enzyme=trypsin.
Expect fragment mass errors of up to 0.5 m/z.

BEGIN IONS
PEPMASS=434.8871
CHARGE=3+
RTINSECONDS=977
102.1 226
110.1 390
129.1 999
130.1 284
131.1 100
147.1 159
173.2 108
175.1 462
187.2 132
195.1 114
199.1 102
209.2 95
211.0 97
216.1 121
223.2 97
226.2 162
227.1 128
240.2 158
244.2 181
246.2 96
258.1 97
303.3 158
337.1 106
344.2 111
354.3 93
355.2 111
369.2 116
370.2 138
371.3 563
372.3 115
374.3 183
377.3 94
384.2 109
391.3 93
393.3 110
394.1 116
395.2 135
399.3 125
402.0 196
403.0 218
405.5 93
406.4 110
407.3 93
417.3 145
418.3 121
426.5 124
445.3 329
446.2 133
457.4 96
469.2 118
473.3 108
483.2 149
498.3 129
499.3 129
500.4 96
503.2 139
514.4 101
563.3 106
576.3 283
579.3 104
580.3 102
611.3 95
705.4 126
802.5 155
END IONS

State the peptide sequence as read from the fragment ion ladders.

The neutral mass calculated from the precursor m/z 434.8871 and charge 3+ is 1301.639 Da.

Reading from the C-terminal end, the y series starts at water plus a proton (19.018):
y1 175.1: +156.1 = R
y2 303.3: +128.2 = K/Q
y3 374.3: +71.0 = A
y4 445.3: +71.0 = A
y5 576.3: +131.0 = M
y6 705.4: +129.1 = E
y7 802.5: +97.1 = P
Mass difference, last y ion to MH+: 500.1 = a gap, not read here

These steps get as far as {500.1}PEMAA(K/Q)R, leaving the gaps open.

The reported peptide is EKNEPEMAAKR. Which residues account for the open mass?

- EKNE: calculated 500.223, observed 500.1
Its calculated mass is 1301.640 Da, and the precursor gives 1301.639.

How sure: almost certain, 99%
Explained peaks: y1 (175.1); y4 (445.3); y5 (576.3); a1 (102.1); y7++ (402.0); y3 (374.3); b2-H2O (240.2); y2 (303.3); y7 (802.5); b4-H2O (483.2); y4 13C (446.2); y6 (705.4); b3-NH3 or b6-H2O++ (355.2); a3 or y6-H2O++ (344.2)